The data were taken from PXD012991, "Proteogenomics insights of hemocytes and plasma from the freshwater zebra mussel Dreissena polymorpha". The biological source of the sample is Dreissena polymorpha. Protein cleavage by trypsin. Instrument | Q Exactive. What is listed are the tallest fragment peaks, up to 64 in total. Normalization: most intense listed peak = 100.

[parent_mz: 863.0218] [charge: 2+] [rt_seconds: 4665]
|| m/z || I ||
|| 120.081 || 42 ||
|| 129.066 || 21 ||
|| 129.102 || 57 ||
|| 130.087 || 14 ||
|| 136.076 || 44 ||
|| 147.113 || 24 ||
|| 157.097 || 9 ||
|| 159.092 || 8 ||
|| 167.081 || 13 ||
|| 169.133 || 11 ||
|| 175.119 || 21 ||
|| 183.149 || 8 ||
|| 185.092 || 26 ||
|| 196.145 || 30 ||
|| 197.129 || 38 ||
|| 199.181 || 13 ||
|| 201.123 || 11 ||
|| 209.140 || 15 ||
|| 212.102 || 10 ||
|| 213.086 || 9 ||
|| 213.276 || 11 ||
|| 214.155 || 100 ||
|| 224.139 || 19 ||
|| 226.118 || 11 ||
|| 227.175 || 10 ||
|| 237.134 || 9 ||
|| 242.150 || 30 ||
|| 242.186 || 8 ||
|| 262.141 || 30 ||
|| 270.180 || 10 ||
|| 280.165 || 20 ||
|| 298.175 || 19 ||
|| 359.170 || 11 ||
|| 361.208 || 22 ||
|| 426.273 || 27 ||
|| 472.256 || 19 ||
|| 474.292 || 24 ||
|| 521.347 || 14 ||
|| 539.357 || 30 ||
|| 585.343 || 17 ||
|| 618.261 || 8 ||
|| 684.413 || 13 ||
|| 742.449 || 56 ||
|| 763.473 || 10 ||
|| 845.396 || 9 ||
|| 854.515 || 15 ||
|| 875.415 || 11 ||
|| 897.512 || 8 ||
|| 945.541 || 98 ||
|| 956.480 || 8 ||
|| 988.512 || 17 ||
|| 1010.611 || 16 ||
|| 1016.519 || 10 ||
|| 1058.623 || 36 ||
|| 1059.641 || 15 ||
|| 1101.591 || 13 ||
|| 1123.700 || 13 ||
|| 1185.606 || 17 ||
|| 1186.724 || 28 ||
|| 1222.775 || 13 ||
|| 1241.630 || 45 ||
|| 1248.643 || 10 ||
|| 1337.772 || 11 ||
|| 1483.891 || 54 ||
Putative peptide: QIPSIKLPNFILVDK
Reliability: secure
Runners-up: none found
PTMs: none | Calculated monoisotopic mass: 1724.0236 Da | Mass error: +3.1 ppm | Organism: Dreissena polymorpha | Observed mass: 1724.029 Da | Stretches of unproven order: Q1-I2, P3-I5, P8-I11
Marked peaks:
120.081,immonium F
129.102,y1-H2O
130.087,y1-NH3
147.113,y1
157.097,internal-PS-CO
167.081,internal-PS-H2O
185.092,internal-PS
199.181,internal-IL-CO
201.123,internal-SI
212.102,internal-PN
214.155,a2
224.139,b2-H2O
227.175,internal-IL
242.150,b2
242.186,internal-IK
262.141,y2
280.165,internal-IPS-H2O
298.175,internal-IPS
359.170,internal-PNF
361.208,y3
426.273,internal-PSIK
472.256,internal-LPNF
474.292,y4
539.357,internal-PSIKL
585.343,internal-PNFIL
684.413,internal-PNFILV
742.449,y13^2+
763.473,b7-NH3
854.515,p-NH3^2+
945.541,y8
1058.623,y9
1186.724,y10
1483.891,y13